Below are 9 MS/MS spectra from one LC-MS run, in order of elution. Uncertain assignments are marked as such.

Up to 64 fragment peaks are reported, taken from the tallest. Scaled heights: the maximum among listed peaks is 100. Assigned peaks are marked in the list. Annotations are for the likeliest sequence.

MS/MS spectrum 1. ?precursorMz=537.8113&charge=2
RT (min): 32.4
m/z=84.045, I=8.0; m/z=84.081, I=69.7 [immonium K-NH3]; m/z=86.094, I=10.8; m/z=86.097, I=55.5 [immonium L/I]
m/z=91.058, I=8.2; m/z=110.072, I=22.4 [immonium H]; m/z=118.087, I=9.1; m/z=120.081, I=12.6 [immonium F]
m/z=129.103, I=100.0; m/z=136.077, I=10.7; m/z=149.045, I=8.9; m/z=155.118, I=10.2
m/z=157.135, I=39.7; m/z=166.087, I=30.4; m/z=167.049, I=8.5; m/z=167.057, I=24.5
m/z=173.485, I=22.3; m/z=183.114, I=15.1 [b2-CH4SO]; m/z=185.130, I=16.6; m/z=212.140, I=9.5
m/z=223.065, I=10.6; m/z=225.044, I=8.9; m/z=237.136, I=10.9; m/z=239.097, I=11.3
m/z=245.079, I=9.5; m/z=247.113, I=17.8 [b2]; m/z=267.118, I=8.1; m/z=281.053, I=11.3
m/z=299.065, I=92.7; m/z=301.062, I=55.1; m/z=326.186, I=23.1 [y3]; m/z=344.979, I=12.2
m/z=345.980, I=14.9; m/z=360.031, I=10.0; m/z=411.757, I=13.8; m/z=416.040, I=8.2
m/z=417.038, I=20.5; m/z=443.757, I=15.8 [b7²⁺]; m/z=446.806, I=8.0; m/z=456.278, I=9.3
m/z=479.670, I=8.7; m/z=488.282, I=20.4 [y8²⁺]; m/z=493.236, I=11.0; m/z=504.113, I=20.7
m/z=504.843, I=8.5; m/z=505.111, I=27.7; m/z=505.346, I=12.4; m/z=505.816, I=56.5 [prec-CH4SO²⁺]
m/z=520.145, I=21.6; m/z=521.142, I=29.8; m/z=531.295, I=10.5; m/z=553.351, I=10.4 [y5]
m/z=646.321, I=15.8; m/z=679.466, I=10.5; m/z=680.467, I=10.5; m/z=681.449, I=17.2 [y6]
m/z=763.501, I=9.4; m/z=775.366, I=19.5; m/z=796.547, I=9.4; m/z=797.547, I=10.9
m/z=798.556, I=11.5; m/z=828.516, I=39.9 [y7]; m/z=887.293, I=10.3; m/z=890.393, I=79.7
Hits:
1. VM[Oxidation]FKKVHGL [secure]
Share of listed intensity explained: 28%
Bond coverage: 6 of 8

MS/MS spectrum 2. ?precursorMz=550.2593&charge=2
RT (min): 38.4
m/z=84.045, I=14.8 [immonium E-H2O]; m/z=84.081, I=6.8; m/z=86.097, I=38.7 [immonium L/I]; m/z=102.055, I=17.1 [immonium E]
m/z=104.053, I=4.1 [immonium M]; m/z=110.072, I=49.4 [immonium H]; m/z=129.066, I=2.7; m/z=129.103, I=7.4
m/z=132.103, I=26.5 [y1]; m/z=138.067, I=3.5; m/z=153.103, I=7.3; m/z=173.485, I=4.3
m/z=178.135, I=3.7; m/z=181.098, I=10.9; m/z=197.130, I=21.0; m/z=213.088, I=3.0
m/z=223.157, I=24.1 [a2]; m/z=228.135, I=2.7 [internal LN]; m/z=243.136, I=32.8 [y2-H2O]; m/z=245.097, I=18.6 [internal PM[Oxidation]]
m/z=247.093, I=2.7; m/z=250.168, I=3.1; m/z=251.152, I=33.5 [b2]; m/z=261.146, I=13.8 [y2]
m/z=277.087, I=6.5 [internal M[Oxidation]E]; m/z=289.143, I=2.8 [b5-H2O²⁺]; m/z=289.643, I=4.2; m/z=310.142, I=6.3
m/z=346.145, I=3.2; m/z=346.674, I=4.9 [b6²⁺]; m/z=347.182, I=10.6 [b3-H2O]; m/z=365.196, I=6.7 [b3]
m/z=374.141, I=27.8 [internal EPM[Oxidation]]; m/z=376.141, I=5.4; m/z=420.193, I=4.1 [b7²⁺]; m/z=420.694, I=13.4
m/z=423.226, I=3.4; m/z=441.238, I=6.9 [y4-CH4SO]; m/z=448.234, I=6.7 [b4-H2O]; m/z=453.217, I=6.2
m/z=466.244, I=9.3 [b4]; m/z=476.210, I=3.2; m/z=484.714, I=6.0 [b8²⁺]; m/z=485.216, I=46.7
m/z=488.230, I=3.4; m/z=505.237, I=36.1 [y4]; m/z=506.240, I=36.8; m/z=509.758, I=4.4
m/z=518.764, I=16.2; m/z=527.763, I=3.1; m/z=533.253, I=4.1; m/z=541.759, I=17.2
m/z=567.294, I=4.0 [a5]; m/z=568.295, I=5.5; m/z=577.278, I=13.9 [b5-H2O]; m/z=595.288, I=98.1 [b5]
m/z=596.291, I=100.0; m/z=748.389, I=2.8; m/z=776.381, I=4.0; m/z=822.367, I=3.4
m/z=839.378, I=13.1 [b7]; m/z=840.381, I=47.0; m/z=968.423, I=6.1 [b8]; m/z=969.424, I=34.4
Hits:
1. HLNTEPM[Oxidation]EI [secure]
Share of listed intensity explained: 55%
Bond coverage: 7 of 8

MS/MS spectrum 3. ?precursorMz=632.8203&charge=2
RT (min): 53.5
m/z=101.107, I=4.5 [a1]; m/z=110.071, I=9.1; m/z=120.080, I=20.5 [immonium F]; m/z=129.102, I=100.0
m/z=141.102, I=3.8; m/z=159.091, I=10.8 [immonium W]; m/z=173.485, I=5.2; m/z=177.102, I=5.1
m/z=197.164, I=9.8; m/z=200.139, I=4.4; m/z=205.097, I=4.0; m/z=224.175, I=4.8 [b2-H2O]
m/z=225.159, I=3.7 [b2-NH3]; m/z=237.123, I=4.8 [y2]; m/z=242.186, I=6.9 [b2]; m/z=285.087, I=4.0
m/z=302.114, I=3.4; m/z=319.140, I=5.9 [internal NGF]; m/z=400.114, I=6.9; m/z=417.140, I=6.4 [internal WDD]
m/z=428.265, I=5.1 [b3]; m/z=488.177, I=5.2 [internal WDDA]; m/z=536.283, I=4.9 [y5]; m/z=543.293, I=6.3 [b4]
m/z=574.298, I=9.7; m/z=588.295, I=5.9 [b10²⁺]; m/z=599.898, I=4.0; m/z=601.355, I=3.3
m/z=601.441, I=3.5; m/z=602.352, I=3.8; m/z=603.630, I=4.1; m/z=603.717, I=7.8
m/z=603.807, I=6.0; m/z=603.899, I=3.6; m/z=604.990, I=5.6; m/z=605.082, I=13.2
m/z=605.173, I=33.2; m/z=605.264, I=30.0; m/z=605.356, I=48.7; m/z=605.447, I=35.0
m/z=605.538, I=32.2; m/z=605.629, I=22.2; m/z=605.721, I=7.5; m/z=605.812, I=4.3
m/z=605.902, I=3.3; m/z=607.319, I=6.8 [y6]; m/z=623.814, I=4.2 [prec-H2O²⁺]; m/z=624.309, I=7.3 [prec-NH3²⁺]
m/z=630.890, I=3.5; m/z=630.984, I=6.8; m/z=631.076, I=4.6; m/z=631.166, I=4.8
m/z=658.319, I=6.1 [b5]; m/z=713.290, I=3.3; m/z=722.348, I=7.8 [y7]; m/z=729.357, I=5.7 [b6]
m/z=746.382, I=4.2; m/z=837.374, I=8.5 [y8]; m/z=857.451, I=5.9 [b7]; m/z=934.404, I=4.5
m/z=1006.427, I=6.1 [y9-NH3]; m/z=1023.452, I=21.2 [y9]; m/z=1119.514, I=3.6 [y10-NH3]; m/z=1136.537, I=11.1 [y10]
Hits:
1. KLWDDAKNGFA [secure]
Share of listed intensity explained: 29%
Bond coverage: 9 of 10

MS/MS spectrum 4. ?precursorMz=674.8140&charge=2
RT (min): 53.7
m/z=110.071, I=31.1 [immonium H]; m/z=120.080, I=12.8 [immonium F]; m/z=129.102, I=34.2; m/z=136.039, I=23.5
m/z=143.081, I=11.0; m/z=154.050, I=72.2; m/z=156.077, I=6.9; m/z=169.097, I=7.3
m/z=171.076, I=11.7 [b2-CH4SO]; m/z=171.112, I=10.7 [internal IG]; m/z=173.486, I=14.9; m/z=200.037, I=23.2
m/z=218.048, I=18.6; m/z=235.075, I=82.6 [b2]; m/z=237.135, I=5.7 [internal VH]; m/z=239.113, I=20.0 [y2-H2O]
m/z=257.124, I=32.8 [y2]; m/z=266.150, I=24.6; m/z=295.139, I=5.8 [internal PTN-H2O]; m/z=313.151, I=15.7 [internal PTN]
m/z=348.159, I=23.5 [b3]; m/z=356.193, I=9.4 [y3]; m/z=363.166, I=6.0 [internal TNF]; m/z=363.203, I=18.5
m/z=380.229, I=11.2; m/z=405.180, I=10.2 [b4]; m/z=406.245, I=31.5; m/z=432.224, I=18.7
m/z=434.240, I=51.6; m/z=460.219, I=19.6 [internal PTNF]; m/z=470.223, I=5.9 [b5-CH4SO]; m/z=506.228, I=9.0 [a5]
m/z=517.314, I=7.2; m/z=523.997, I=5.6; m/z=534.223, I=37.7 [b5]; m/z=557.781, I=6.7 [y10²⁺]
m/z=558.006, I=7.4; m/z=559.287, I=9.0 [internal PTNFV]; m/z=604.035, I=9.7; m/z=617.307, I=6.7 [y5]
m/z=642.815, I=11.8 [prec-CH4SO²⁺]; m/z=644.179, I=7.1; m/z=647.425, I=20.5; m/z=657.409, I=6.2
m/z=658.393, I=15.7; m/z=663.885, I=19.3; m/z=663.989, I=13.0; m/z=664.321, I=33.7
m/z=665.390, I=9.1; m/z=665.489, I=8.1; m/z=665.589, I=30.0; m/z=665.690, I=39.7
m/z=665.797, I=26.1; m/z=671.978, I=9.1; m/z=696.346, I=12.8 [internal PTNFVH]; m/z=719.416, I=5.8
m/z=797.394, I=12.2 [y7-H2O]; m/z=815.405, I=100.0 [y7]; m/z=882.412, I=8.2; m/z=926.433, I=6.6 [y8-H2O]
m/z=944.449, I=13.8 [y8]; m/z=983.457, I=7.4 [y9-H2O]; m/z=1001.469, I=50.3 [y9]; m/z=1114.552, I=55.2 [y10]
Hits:
1. SM[Oxidation]IGEPTNFVHT [secure]
Share of listed intensity explained: 50%
Bond coverage: 7 of 11

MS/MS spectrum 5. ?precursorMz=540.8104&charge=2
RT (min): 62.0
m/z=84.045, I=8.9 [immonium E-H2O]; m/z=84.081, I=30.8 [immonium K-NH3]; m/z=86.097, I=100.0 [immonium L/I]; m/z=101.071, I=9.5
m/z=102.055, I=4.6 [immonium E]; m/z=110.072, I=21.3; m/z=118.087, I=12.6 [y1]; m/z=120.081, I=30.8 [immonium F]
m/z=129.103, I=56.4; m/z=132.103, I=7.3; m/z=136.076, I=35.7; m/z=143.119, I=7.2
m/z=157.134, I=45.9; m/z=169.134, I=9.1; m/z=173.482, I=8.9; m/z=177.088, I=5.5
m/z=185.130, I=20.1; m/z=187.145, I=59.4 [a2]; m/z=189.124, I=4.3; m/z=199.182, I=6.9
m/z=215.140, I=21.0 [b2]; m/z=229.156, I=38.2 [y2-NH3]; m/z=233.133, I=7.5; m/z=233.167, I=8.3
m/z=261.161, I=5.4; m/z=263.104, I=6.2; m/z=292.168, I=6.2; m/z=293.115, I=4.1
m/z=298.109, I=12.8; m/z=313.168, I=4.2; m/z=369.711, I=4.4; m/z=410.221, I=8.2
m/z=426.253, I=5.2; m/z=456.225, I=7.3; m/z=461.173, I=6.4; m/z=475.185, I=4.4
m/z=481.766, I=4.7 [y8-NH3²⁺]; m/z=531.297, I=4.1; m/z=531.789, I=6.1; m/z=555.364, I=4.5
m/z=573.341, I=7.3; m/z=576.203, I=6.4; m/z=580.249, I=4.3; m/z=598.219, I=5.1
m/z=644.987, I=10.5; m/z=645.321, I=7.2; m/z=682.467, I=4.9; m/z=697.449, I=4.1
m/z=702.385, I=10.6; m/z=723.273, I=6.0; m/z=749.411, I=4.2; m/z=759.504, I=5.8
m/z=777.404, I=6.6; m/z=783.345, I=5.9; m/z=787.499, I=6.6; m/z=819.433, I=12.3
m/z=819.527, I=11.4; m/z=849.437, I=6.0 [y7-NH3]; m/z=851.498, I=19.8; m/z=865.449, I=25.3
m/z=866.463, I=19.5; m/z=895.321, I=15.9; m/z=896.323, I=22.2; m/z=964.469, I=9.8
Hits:
1. TILEKCFKV [outside chance]

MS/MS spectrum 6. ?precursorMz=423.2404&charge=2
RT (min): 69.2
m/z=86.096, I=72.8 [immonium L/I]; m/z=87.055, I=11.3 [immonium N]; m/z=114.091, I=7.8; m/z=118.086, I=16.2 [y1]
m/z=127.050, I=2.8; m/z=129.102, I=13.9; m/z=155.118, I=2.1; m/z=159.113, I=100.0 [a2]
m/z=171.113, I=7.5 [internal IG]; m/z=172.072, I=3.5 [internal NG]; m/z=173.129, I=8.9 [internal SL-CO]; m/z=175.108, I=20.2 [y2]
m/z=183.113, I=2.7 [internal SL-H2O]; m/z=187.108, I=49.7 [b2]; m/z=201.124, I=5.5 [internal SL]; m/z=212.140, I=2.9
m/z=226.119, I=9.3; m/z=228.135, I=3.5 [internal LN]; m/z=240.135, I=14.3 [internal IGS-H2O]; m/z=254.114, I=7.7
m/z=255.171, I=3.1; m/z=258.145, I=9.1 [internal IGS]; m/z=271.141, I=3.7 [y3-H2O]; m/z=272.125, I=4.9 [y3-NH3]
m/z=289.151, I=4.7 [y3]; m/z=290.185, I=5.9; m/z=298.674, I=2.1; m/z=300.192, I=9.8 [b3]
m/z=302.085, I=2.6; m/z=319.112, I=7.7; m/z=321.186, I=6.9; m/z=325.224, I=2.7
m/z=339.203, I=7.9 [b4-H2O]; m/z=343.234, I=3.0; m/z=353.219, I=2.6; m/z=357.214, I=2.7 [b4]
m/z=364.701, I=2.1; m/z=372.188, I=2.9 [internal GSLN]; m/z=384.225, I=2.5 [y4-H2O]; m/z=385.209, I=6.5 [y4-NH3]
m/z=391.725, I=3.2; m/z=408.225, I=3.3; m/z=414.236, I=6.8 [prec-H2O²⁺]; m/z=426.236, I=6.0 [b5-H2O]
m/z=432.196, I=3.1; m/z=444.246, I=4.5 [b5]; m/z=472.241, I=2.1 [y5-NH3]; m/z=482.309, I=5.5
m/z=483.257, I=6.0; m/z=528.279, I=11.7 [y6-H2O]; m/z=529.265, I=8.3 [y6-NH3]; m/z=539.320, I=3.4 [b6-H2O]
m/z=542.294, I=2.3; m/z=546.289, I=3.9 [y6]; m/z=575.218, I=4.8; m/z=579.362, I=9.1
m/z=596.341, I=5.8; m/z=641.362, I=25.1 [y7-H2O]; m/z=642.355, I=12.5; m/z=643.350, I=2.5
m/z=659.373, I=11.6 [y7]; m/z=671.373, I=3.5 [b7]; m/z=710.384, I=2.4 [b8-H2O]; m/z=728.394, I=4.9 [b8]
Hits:
1. SVIGSLNGV [secure]
Share of listed intensity explained: 76%
Bond coverage: 7 of 8

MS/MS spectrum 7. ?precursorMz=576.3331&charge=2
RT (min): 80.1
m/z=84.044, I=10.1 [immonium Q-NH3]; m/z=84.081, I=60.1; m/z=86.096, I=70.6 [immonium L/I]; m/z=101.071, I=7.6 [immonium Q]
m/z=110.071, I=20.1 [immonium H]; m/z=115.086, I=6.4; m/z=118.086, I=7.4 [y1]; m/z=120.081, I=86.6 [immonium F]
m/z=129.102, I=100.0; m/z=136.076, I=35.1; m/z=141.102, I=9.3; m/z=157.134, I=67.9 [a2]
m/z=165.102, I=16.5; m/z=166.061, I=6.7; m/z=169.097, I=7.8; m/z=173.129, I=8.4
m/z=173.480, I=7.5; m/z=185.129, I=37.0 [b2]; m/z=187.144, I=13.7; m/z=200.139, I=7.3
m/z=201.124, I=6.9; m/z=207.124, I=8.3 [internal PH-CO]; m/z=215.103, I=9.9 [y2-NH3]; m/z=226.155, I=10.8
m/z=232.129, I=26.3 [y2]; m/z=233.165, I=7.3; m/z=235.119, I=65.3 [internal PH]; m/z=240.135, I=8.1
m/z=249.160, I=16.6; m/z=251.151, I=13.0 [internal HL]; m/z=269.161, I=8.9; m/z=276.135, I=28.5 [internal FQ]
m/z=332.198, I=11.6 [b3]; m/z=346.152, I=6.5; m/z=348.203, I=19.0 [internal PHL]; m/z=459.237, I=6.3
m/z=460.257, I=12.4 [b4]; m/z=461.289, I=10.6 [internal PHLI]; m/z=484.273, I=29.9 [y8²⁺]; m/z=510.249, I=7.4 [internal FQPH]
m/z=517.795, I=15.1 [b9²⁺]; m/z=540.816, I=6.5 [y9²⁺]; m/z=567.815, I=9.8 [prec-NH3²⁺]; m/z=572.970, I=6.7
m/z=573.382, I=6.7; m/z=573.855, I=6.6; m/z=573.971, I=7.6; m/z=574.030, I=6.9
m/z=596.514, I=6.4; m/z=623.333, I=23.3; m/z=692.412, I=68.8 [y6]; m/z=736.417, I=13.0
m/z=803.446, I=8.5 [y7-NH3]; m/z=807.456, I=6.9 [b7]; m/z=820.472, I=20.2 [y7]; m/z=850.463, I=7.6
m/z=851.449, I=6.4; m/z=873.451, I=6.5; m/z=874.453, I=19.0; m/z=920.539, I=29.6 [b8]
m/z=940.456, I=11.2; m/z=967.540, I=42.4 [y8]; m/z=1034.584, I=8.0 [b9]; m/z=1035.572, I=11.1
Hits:
1. ALFQPHLINV [secure]
Share of listed intensity explained: 61%
Bond coverage: 7 of 9

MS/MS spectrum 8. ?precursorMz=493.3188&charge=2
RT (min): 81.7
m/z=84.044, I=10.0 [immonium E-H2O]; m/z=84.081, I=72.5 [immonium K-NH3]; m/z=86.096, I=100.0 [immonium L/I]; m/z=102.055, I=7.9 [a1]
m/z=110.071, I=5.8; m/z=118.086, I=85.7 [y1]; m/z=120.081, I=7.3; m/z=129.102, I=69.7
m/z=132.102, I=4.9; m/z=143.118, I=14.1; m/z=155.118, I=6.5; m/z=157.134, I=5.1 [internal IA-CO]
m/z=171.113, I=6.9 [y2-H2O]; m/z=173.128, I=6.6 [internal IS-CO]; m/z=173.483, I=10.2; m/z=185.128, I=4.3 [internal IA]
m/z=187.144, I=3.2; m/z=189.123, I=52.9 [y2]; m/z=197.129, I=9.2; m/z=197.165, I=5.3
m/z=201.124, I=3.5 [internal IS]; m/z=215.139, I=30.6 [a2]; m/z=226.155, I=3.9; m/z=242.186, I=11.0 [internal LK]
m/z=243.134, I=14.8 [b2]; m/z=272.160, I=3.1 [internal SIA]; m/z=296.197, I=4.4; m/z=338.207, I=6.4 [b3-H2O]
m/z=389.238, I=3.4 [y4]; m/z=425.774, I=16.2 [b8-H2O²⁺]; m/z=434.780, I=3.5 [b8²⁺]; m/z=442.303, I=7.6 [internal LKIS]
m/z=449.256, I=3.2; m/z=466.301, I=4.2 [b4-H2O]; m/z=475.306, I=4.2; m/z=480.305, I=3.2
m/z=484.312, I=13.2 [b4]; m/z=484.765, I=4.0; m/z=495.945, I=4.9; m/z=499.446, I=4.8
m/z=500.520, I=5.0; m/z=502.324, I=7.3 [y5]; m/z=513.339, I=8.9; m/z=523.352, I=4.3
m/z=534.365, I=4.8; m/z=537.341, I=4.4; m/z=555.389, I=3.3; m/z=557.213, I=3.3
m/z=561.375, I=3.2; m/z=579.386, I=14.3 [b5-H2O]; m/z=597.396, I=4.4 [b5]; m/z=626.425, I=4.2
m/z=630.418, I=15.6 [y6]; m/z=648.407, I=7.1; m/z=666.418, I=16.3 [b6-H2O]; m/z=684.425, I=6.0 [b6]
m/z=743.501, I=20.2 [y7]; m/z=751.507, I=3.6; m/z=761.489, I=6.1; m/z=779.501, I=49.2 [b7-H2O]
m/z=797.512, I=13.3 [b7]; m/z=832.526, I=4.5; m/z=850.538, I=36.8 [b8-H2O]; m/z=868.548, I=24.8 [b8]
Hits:
1. ELLKISIAV [secure]
Share of listed intensity explained: 75%
Bond coverage: 7 of 8

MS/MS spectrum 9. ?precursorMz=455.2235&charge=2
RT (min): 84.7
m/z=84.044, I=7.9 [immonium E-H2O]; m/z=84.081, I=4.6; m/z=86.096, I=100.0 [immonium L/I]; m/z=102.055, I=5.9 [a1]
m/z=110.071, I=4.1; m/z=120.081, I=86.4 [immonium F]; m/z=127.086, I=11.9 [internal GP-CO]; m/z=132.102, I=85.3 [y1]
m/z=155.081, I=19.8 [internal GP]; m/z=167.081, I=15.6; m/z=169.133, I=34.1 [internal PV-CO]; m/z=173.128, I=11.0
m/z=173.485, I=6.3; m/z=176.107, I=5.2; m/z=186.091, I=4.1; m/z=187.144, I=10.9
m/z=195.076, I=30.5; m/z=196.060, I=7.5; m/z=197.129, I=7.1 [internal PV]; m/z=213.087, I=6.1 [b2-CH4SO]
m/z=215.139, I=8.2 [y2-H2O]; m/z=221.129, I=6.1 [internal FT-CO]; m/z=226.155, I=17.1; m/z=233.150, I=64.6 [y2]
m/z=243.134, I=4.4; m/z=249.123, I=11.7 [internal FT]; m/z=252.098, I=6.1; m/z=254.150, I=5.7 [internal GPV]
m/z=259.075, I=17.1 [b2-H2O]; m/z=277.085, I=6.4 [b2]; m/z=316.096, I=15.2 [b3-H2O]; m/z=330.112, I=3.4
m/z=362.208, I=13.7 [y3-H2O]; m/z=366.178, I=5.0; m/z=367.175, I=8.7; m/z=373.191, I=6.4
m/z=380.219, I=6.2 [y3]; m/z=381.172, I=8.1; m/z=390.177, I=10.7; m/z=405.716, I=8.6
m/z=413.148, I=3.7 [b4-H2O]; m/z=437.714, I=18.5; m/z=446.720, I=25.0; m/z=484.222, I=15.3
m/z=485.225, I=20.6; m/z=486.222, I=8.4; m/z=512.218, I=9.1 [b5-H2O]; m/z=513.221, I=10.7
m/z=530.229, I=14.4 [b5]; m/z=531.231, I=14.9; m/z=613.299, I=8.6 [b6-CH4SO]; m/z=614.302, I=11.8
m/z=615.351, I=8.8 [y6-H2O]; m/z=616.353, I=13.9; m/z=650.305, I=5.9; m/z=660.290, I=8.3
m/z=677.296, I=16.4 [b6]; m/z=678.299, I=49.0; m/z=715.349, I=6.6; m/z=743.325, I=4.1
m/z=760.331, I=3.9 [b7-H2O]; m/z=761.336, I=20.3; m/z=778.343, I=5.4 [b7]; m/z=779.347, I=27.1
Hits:
1. EM[Oxidation]GPVFTL [secure]
Share of listed intensity explained: 57%
Bond coverage: 4 of 7

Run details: Sampled organism(s): Homo sapiens. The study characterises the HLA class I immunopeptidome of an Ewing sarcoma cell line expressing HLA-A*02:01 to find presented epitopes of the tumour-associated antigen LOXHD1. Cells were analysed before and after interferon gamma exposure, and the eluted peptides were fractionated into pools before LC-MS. Sample details: run type: fraction series; strain: SK-N-MC expressing HLA-A*02:01; material: cells; health: Ewing sarcoma; treatment: interferon gamma; dose: 100 IU/mL; time: 24 h; extract: HLA class I peptides (bb7.2 immunoprecipitation); fraction: 9. Enzyme: none (no digestion step). The measurements used Orbitrap Fusion as the mass spectrometer and HCD for fragmentation.